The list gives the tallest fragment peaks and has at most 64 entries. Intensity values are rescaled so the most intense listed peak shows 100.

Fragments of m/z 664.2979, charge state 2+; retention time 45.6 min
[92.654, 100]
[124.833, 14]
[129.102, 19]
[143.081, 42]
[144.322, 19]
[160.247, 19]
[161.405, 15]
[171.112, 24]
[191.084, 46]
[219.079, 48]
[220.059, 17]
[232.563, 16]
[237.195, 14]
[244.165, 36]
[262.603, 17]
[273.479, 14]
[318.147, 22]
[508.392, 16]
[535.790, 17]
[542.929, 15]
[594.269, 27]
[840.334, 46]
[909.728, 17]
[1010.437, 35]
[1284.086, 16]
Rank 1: SMVAVMDSDSTGK (prob. 0.90)
PTMs: none
Mass error: +1.3 ppm
Share of listed intensity explained: 36%
Bond coverage: 4 of 12
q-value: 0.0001
Measured neutral mass: 1326.581 Da
Matched peaks: 594.269 -> y(6) | 840.334 -> y(8) | 1010.437 -> y(10) | 219.079 -> b(2) | 318.147 -> b(3) | 129.102 -> y(1)-18 | 191.084 -> a(2)

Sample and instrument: Taxon: Sparus aurata. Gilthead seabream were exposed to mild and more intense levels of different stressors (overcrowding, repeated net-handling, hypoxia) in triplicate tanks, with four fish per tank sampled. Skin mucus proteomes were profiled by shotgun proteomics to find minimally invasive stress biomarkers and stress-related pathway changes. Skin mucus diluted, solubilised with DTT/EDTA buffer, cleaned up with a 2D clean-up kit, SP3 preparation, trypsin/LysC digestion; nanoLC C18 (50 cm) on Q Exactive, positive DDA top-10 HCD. Experimental condition: material: skin mucus; treatment: hypoxia. Digestion was done with trypsin. Instrument | Q Exactive.